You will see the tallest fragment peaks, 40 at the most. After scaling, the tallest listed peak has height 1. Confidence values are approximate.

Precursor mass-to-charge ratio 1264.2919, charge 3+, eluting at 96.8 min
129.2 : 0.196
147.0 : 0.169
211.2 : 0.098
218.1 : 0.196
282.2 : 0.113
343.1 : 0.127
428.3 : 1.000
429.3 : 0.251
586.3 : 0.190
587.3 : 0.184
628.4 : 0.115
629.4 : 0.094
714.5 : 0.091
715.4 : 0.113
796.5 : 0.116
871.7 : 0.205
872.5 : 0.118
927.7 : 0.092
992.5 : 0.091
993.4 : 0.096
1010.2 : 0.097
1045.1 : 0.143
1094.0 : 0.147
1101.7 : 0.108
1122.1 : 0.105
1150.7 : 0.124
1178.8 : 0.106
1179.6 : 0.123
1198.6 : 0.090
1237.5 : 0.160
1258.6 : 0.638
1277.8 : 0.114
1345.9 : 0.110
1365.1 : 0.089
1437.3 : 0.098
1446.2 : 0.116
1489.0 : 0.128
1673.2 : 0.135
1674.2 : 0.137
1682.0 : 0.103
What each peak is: 147.0 [y1+]; 218.1 [y2+]; 428.3 [y4+]; 628.4 [y6+]; 1101.7 [y11+]; 871.7 [y17++]; 1045.1 [y28+++]; 1237.5 [b10+]; 1094.0 [b18++]; 1122.1 [b19++]; 1489.0 [b26++]; 1682.0 [b30++]; 129.2 [y1-H2O+]; 796.5 [y8-H2O+]; 1198.6 [y12-NH3+]; 429.3 [y4+ isotope]
Ranked matches:
1. LLDNMAEFFRPTEQDLQHGNSMNSLSSVSLPLAK selected as M+1, doubtful, 30%
2. LLDNMAEFFRPTEQDLQ[Deamidated]HGNSMNSLSSVSLPLAK, doubtful, 25%
3. LLDNMAEFFRPTEQDLQHGN[Deamidated]SMNSLSSVSLPLAK, doubtful, 25%
4. LLDNMAEFFRPTEQDLQHGNSMN[Deamidated]SLSSVSLPLAK, doubtful, 5%
Neutral mass: 3789.854 Da (M+1 peak)

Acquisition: The sample analysed here came from Homo sapiens. Recorded for this sample: strain: HEK; material: cell lysate; extract: GFP-Trap immunoprecipitation, on-bead trypsin/LysC digest; time: 2 days after transfection. Digested with trypsin. Spectra from Orbitrap Fusion, fragmentation method HCD. The fragment scans are low resolution (about ±0.5 m/z).